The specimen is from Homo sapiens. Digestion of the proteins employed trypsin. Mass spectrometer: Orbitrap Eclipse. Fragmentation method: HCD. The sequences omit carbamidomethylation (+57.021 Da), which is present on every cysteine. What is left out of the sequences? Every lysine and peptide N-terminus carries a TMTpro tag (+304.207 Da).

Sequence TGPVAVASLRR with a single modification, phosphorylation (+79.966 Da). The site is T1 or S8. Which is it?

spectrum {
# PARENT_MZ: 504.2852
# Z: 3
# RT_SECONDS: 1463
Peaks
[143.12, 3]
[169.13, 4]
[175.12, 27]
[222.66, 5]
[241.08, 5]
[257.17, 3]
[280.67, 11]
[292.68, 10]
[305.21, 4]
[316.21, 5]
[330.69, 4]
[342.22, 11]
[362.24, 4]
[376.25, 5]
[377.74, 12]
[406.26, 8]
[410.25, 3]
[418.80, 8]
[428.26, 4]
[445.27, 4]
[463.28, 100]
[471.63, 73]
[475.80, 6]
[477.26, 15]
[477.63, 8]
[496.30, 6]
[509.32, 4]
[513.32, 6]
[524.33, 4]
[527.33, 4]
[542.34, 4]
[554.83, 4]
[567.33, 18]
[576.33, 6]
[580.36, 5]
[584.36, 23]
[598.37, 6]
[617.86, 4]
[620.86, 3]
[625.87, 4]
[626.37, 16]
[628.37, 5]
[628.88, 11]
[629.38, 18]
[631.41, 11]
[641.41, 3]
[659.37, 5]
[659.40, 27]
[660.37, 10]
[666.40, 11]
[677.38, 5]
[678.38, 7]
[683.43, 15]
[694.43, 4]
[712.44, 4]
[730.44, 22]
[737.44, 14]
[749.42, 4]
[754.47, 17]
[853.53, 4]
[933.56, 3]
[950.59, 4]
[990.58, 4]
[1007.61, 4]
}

The residue carrying it is S8: TGPVAVAS[Phospho]LRR. Putting the modification on S8 matches b2 at 463.28, b4 at 659.40 and b5 at 730.44; putting it on T1 does not.

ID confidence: 99%
Labelled peaks:
175.12 y1
222.66 y3^2+
406.26 b1
463.28 b2
659.40 b4
730.44 b5
513.32 y4-H3PO4
257.17 y4-H3PO4^2+
584.36 y5-H3PO4
292.68 y5-H3PO4^2+
683.43 y6-H3PO4
342.22 y6-H3PO4^2+
754.47 y7-H3PO4
377.74 y7-H3PO4^2+
853.53 y8-H3PO4
950.59 y9-H3PO4
475.80 y9-H3PO4^2+
1007.61 y10-H3PO4
445.27 b2-H2O
631.41 a4
471.63 precursor-H3PO4^3+
305.21 cleaved tag